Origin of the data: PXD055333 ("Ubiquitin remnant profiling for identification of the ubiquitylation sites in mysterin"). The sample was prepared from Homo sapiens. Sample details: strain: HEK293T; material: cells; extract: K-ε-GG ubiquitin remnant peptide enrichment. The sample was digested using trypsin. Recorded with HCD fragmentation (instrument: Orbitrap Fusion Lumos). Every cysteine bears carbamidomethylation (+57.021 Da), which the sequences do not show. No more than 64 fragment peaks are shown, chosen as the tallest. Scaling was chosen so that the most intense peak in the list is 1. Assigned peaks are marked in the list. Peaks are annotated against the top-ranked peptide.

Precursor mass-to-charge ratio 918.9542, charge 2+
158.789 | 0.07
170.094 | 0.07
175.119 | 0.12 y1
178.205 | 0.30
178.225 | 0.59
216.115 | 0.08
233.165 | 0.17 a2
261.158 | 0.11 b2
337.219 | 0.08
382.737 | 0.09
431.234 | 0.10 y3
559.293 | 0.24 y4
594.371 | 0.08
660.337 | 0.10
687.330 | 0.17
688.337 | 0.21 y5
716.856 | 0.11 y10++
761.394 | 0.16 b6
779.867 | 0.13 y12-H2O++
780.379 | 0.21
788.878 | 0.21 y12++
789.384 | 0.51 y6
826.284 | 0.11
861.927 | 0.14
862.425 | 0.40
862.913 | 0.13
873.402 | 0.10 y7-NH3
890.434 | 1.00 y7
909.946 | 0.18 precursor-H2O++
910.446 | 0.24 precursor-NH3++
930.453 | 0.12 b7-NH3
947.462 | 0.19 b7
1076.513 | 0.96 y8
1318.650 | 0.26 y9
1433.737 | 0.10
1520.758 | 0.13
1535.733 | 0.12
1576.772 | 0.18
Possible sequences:
- IFGSNK(+114.04)WTTEQQQR | confident
PTMs: a diglycine remnant of ubiquitin on K6; Calculated mass: 1835.8915 Da; Mass error: +1.3 ppm; Share of listed intensity explained: 62%; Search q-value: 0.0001; Protein match: ADP-ribosylation factor-like protein 6-interacting protein 1 (ARL6IP1, Q15041); Protein positions: 91-104; Order not shown by the fragments: I1-F2, G3-S4